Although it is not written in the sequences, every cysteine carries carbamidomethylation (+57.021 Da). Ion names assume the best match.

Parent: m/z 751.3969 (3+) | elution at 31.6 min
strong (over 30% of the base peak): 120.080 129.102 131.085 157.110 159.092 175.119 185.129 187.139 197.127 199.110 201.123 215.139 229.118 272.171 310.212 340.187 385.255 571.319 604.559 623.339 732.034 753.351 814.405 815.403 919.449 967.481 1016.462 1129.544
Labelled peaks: y1-H2O 157.11; y1 175.12; b2-H2O 197.13; internal IS 201.12; b2 215.14; y2 272.17; b3-H2O 310.21; internal PEL 340.19; y3 385.26; y5 571.32; b6-H2O 623.34; y7 814.41; y9 1016.46; y10 1129.54
Candidates, best first:
1) LTISPELLQQLSDDQGELPR | fairly high, 90%
Chemical formula: C97H162N26O35 | Theoretical neutral mass: 2251.1696 Da | Share of listed intensity explained: 54% | Backbone bonds with an ion: 8 of 19 | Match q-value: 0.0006

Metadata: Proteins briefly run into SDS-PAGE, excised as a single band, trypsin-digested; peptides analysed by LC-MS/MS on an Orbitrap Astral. Protease used: trypsin. Acquired on Orbitrap Astral.